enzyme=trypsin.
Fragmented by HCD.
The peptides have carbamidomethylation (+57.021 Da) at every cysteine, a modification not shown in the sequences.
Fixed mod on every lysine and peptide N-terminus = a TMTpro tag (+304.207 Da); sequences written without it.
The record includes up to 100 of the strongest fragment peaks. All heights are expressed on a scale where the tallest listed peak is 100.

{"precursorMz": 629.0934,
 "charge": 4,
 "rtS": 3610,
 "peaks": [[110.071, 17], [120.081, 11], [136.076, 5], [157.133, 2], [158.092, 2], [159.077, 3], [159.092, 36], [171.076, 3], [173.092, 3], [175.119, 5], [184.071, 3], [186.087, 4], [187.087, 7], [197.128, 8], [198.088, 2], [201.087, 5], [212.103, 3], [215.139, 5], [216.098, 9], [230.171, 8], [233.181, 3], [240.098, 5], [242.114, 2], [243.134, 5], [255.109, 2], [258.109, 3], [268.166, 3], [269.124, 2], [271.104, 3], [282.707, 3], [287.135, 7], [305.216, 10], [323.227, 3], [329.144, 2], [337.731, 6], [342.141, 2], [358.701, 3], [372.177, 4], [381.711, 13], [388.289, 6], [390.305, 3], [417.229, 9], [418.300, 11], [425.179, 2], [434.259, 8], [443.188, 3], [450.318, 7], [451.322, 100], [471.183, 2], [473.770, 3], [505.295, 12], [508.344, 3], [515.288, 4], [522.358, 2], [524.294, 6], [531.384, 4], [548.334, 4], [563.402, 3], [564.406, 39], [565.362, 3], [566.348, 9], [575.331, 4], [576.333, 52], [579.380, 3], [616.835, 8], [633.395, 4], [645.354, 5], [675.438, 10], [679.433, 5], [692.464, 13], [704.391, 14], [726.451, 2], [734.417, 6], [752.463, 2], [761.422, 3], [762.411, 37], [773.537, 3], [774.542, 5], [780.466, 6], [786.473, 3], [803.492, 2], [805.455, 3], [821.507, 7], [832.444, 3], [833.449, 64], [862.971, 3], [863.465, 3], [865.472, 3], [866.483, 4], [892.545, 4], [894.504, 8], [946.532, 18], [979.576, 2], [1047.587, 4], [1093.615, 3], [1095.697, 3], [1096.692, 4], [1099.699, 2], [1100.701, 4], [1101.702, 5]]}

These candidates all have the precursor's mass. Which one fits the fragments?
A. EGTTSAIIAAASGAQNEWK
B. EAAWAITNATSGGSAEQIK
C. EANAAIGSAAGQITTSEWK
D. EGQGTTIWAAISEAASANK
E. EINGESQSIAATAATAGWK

Choose B, EAAWAITNATSGGSAEQIK. b and y ion matches: 2 for A, 15 for B, 4 for C, 3 for D and 2 for E.

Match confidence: 0.99
Peak annotations:
* 158.09 = internal NA-CO
* 159.08 = internal SA
* 159.09 = immonium W
* 173.09 = internal AT
* 186.09 = internal NA
* 197.13 = internal IT-H2O
* 198.09 = internal TN-H2O
* 201.09 = internal AE
* 215.14 = internal IT
* 216.10 = internal TN
* 240.10 = internal EQ-H2O
* 258.11 = internal EQ
* 269.12 = internal TNA-H2O
* 282.71 = y(2)(2+)
* 287.14 = internal TNA
* 305.22 = intact tag
* 329.14 = internal AEQ
* 434.26 = b(1)
* 451.32 = y(1)
* 505.30 = b(2)
* 548.33 = a(3)
* 564.41 = y(2)
* 576.33 = b(3)
* 675.44 = y(3)-NH3
* 692.46 = y(3)
* 734.42 = a(4)
* 762.41 = b(4)
* 803.49 = y(4)-H2O
* 805.46 = a(5)
* 821.51 = y(4)
* 832.44 = y(14)-NH3(2+)
* 833.45 = b(5)
* 892.55 = y(5)
* 946.53 = b(6)
* 979.58 = y(6)
* 1047.59 = b(7)
* 1093.62 = y(8)